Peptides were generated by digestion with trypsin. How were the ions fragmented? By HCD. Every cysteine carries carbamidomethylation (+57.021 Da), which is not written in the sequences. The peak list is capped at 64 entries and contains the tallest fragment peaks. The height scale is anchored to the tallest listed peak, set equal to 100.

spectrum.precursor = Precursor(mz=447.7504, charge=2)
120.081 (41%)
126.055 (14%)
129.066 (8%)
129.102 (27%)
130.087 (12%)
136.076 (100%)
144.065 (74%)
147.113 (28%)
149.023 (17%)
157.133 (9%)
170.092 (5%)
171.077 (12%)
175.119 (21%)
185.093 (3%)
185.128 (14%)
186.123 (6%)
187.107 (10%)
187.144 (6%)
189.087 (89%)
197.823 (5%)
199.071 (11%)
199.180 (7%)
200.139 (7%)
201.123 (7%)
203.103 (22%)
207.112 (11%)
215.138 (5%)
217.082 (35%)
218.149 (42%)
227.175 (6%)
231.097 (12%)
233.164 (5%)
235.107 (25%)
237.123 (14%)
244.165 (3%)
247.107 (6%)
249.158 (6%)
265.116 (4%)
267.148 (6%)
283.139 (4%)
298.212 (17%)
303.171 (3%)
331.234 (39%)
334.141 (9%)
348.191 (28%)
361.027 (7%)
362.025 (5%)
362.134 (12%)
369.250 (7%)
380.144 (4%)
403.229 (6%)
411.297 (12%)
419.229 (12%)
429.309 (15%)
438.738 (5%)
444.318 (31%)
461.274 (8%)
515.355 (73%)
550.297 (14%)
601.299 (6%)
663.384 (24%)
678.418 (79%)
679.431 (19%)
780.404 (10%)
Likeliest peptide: DTYAILAK
How sure: very strong
Modifications: none
Molecular formula: C41H67N9O13
Calculated monoisotopic mass: 893.4858 Da
Assignments:
120.081 (41%) = ?
126.055 (14%) = ?
129.066 (8%) = ?
129.102 (27%) = y(1)-H2O
130.087 (12%) = y(1)-NH3
136.076 (100%) = imm. Y
144.065 (74%) = ?
147.113 (28%) = y(1)
149.023 (17%) = ?
157.133 (9%) = internal AI-CO
170.092 (5%) = ?
171.077 (12%) = ?
175.119 (21%) = ?
185.093 (3%) = ?
185.128 (14%) = internal AI
186.123 (6%) = ?
187.107 (10%) = ?
187.144 (6%) = ?
189.087 (89%) = a(2)
197.823 (5%) = ?
199.071 (11%) = b(2)-H2O
199.180 (7%) = internal IL-CO
200.139 (7%) = y(2)-H2O
201.123 (7%) = y(2)-NH3
203.103 (22%) = ?
207.112 (11%) = internal YA-CO
215.138 (5%) = ?
217.082 (35%) = b(2)
218.149 (42%) = y(2)
227.175 (6%) = internal IL
231.097 (12%) = ?
233.164 (5%) = ?
235.107 (25%) = internal YA
237.123 (14%) = internal TY-CO
244.165 (3%) = ?
247.107 (6%) = internal TY-H2O
249.158 (6%) = ?
265.116 (4%) = internal TY
267.148 (6%) = ?
283.139 (4%) = ?
298.212 (17%) = internal AIL
303.171 (3%) = ?
331.234 (39%) = y(3)
334.141 (9%) = ?
348.191 (28%) = internal YAI
361.027 (7%) = ?
362.025 (5%) = ?
362.134 (12%) = b(3)-H2O
369.250 (7%) = internal AILA
380.144 (4%) = b(3)
403.229 (6%) = ?
411.297 (12%) = ?
419.229 (12%) = ?
429.309 (15%) = ?
438.738 (5%) = ?
444.318 (31%) = y(4)
461.274 (8%) = internal YAIL
515.355 (73%) = y(5)
550.297 (14%) = ?
601.299 (6%) = ?
663.384 (24%) = ?
678.418 (79%) = y(6)
679.431 (19%) = ?
780.404 (10%) = ?